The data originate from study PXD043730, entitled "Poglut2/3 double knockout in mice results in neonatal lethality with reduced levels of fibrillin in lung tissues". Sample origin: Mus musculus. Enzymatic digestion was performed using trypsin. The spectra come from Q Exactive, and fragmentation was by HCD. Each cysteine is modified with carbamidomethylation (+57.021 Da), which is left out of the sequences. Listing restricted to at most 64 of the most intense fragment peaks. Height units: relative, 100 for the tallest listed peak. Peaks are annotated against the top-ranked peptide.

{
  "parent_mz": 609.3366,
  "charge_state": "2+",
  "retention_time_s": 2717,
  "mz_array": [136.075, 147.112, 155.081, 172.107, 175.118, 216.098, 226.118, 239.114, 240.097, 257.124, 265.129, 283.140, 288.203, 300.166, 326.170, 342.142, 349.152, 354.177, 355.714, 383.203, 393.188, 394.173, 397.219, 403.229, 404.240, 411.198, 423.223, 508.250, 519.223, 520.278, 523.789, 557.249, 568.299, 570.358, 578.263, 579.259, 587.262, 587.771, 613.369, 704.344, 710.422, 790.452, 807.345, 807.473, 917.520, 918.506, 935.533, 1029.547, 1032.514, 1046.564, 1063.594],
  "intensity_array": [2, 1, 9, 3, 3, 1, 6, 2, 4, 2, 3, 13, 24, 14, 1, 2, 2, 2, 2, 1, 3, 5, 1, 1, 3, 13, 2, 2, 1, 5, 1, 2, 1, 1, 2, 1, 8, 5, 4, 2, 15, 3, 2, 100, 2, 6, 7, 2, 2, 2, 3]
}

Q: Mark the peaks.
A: 175.12 y1 +R | 288.20 y2 +L | 403.23 y3 +D | 613.37 y5 +PL | 710.42 y6 +P | 355.71 y6++ | 807.47 y7 +P | 404.24 y7++ | 935.53 y8 +Q | 1063.59 y9 +Q | 155.08 b2 +GP | 283.14 b3 +Q | 411.20 b4 +Q | 508.25 b5 +P | 790.45 y7-NH3 | 917.52 y8-H2O | 918.51 y8-NH3 | 1046.56 y9-NH3 | 523.79 y9-NH3++ | 265.13 b3-H2O | 393.19 b4-H2O | 394.17 b4-NH3 | 383.20 a4 | 226.12 int. PQ | 257.12 int. QQ | 326.17 int. PLD | 354.18 int. PQQ | 423.22 int. PPLD | 520.28 int. PPPLD

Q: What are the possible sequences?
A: {"GPQQPPPLDLR": "99%"}

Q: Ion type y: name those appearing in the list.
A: y1, y2, y3, y5, y6, y7, y8 and y9.